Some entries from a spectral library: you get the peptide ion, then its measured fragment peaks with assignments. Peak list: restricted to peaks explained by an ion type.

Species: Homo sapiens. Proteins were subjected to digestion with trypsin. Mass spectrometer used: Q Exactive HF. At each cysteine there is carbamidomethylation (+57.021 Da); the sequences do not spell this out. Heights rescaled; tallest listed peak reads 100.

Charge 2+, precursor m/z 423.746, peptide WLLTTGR
112.088:7 [imm R-NH3],159.092:48 [imm W],272.176:51 [a2],333.191:6 [y3],434.237:37 [y4],
547.321:100 [y5],660.403:51 [y6]
ID confidence: high, 99%